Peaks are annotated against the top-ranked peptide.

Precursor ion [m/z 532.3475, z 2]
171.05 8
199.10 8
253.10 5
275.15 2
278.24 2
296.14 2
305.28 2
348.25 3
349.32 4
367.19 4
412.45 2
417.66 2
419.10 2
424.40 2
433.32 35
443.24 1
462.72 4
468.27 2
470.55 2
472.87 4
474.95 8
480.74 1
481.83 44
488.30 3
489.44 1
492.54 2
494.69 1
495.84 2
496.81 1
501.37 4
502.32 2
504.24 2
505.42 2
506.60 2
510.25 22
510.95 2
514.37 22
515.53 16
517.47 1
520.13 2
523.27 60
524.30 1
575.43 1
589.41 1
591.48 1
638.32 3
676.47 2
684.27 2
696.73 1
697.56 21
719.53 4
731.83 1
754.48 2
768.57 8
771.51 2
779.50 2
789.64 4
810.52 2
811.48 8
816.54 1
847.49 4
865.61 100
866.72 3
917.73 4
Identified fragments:
- y4, 501.37
- y6, 697.56
- y7, 768.57
- y8, 865.61
- y8^2+, 433.32
- y9^2+, 481.83
- b2, 199.10
- b3, 296.14
- b4, 367.19
- b7, 676.47
- b8, 789.64
- b9, 917.73
- a2, 171.05
- parent-18^2+, 523.27
- y8 iso1, 866.72
Putative peptide: TPPAPVLLKK 99%
Molecular formula: C51H90N12O12
Precursor error: +0.3 ppm
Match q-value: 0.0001
From protein: Large ribosomal subunit protein uL11 (rplK, P0A0F1)
Taxon: Staphylococcus aureus
Precursor neutral mass: 1062.680 Da

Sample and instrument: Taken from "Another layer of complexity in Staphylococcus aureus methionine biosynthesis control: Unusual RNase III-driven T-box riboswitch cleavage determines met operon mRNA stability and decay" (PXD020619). Derived from Staphylococcus aureus subsp. aureus str. Newman. Proteins were digested with trypsin. The method of fragmentation was CID. Fragment masses are of low resolution, good to about 0.5 m/z.